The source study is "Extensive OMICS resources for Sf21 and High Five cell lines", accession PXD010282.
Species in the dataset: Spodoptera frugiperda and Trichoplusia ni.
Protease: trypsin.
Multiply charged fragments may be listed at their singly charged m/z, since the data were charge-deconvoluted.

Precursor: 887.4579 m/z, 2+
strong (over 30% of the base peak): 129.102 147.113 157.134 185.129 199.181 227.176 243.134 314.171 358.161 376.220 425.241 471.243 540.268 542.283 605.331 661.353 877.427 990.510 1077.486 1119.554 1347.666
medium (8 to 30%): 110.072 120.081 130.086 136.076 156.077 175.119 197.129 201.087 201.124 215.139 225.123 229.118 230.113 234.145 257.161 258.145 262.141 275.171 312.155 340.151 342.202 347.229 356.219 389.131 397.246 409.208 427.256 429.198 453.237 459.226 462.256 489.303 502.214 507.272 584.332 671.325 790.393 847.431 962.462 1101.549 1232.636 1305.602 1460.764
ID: LAELDLELSEGDITQK, probability 99%
Mods: none
Molecular formula: C76H128N18O30
Mass error: -1.8 ppm
Cleavages seen: 13 of 15
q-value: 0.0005
Peaks accounted for: 147.11 [y1] | 275.17 [y2] | 376.22 [y3] | 489.30 [y4] | 661.35 [y6] | 790.39 [y7] | 877.43 [y8] | 990.51 [y9] | 1119.55 [y10] | 1232.64 [y11] | 1347.67 [y12] | 185.13 [b2] | 314.17 [b3] | 427.26 [b4] | 542.28 [b5] | 129.10 [y1-H2O] | 130.09 [y1-NH3] | 257.16 [y2-H2O] | 258.15 [y2-NH3] | 1101.55 [y10-H2O] | 157.13 [a2] | 197.13 [internal-IT-H2O] | 201.09 [internal-AE] | 201.12 [internal-LS] | 215.14 [internal-IT] | 225.12 [internal-EL-H2O] | 229.12 [internal-LD] | 230.11 [internal-TQ] | 243.13 [internal-EL] | 340.15 [internal-ELD-H2O] | 342.20 [internal-LDL] | 356.22 [internal-LEL] | 358.16 [internal-ELD] | 389.13 [internal-SEGD] | 429.20 [internal-AELD] | 471.24 [internal-ELDL]